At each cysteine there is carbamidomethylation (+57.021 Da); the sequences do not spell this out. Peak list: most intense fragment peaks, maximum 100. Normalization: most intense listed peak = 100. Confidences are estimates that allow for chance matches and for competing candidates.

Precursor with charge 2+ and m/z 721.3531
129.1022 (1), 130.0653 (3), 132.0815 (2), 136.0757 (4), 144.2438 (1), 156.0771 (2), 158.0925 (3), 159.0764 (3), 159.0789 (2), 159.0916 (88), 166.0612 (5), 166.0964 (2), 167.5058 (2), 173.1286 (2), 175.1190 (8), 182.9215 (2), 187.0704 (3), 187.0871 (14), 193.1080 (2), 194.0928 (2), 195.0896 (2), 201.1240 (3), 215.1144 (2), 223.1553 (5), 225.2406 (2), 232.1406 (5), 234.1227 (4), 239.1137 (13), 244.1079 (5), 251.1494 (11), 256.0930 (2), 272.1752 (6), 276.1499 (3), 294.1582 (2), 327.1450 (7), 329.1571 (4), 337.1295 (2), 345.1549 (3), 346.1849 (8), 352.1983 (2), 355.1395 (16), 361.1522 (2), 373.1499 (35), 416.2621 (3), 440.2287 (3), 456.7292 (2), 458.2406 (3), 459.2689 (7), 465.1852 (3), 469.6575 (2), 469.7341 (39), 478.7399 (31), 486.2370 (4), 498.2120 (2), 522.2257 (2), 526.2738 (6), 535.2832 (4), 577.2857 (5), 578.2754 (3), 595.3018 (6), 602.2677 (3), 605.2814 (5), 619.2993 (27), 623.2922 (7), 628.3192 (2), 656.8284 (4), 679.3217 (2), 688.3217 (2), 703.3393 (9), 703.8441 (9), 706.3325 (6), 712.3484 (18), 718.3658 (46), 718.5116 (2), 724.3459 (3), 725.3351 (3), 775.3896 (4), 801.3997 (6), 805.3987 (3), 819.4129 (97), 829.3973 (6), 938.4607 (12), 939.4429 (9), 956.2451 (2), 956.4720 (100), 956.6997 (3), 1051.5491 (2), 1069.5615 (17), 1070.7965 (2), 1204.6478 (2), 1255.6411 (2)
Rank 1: EGWIHTVCINGR (99%)
Modified residues: only the fixed ones
Formula: C62H96N20O18S
Calculated mass: 1440.6932 Da
Precursor mass error: -1.1 ppm
Intensity explained: 83%
Protein match: Complement factor H (CFH, P08603)
Measured neutral mass: 1440.692 Da
Peak identities:
- 175.1190: y1
- 232.1406: y2
- 346.1849: y3
- 459.2689: y4
- 619.2993: y5
- 718.3658: y6
- 819.4129: y7
- 956.4720: y8
- 478.7399: y8²⁺
- 1069.5615: y9
- 535.2832: y9²⁺
- 1255.6411: y10
- 628.3192: y10²⁺
- 656.8284: y11²⁺
- 187.0704: b2
- 373.1499: b3
- 486.2370: b4
- 623.2922: b5
- 724.3459: b6
- 158.0925: y1-NH3
- 215.1144: y2-NH3
- 329.1571: y3-NH3
- 602.2677: y5-NH3
- 801.3997: y7-H2O
- 938.4607: y8-H2O
- 939.4429: y8-NH3
- 469.7341: y8-H2O²⁺
- 1051.5491: y9-H2O
- 526.2738: y9-H2O²⁺
- 355.1395: b3-H2O
- 605.2814: b5-H2O
- 706.3325: b6-H2O
- 805.3987: b7-H2O
- 159.0764: a2
- 345.1549: a3
- 458.2406: a4
- 595.3018: a5
- 712.3484: precursor-H2O²⁺
- 173.1286: int TV-CO
- 201.1240: int TV
- 223.1553: int IH-CO
- 239.1137: int HT
- 244.1079: int GW
- 251.1494: int IH
- 352.1983: int IHT
- 361.1522: int TVC
- 498.2120: int HTVC
- 159.0916: imm. W

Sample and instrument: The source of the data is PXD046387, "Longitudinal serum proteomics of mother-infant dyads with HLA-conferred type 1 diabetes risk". Biological source: Homo sapiens. Sample details: material: serum; clinical group: HLA-conferred type 1 diabetes risk; time: time of delivery. Digested with trypsin. These are HCD spectra acquired on Q Exactive HF.